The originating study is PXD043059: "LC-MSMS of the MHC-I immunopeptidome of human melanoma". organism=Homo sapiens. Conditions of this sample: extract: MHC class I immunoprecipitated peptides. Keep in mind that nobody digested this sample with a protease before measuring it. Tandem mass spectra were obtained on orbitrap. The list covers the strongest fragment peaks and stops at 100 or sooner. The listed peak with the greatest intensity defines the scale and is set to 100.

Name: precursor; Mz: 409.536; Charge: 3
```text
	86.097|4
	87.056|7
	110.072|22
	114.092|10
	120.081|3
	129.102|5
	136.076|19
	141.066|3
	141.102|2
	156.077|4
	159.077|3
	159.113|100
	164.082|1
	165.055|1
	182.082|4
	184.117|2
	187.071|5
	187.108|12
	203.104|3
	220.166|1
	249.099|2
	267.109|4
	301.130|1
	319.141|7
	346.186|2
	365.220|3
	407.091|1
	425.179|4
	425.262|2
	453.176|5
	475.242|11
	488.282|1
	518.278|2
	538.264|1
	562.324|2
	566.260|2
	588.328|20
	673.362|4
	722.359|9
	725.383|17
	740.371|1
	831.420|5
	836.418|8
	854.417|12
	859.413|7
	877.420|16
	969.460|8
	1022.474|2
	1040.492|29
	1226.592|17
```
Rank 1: SVADEHLRHY
Probability correct: 99%
Elemental formula: C53H79N17O17
Matched intensity: 75%
Backbone bonds with an ion: 8 of 9
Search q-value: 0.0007
Neutral mass: 1225.586 Da
Interpreted peaks: 86.097 [L/I immonium], 110.072 [H immonium], 136.076 [Y immonium], 159.077 [int AD-CO], 159.113 [a2], 182.082 [y1], 187.071 [int AD], 187.108 [b2], 249.099 [int EH-H2O], 267.109 [int EH], 301.130 [y2-H2O], 319.141 [y2], 453.176 [int ADEH], 475.242 [y3], 588.328 [y4], 725.383 [y5], 836.418 [y6-H2O], 854.417 [y6], 969.460 [y7], 1022.474 [y8-H2O], 1040.492 [y8], 1226.592 [precursor]